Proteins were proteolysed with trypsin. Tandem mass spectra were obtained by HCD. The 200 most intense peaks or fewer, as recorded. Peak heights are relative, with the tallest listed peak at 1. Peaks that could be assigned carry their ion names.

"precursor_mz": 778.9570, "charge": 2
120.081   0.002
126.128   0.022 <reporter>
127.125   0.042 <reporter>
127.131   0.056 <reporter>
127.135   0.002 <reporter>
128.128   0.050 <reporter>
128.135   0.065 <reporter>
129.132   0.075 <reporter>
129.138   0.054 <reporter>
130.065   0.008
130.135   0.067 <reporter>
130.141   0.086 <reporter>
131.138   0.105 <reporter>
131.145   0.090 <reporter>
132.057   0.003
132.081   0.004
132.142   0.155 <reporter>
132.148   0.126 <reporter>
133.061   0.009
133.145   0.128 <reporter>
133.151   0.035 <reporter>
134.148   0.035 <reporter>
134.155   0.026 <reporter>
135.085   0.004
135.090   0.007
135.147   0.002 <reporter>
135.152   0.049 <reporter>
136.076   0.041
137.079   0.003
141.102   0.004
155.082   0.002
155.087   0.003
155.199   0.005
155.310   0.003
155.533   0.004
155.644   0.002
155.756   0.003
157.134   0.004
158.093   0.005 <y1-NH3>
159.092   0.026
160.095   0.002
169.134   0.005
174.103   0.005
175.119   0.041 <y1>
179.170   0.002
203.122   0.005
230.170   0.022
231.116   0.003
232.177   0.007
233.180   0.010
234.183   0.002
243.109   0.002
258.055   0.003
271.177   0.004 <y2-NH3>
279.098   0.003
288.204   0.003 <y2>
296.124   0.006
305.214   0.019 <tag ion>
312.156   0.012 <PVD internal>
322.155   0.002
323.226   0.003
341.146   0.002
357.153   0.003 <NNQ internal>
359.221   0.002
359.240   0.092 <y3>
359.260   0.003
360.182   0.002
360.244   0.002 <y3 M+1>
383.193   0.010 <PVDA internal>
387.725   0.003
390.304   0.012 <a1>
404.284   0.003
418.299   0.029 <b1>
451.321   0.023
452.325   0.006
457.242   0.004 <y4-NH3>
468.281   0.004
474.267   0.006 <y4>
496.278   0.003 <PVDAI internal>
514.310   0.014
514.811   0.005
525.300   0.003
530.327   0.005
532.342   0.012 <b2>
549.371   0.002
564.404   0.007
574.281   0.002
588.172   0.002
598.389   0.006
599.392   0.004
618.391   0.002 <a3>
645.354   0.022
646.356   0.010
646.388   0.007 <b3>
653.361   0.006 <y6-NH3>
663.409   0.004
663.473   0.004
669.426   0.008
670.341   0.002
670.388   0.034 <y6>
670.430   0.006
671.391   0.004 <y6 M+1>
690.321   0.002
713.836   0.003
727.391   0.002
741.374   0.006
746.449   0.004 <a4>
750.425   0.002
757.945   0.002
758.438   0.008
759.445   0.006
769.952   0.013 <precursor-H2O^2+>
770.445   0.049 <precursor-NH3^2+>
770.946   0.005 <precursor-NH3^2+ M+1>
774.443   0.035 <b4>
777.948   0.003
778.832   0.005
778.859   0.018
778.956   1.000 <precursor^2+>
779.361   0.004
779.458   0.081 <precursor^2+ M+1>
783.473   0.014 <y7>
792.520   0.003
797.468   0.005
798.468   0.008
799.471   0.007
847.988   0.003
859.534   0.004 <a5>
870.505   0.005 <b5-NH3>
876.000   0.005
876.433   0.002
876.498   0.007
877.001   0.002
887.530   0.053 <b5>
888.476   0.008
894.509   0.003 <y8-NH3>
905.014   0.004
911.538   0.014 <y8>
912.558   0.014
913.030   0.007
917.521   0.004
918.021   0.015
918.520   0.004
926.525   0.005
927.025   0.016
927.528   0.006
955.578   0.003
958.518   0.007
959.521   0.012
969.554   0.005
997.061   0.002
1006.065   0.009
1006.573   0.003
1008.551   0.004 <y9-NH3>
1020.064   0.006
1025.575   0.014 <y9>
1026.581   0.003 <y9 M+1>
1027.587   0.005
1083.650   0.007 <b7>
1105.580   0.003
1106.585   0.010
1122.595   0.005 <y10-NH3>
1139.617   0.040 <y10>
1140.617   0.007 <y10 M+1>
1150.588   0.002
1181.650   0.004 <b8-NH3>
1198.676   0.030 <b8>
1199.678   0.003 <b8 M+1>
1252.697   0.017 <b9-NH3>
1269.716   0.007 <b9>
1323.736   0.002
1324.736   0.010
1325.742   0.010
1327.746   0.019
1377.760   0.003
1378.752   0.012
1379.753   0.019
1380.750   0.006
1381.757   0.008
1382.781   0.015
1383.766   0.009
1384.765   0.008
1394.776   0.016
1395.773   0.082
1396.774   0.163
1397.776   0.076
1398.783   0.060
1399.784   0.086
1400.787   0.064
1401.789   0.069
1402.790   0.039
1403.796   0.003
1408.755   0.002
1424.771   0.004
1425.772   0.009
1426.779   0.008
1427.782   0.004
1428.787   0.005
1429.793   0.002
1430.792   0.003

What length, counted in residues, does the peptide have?
Peptide length = 11 residues.

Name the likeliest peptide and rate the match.
1) [+304.2071]-LNNQLPVDAIR (prob. 0.99)

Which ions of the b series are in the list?
b1, b2, b3, b4, b5, b7, b8 and b9.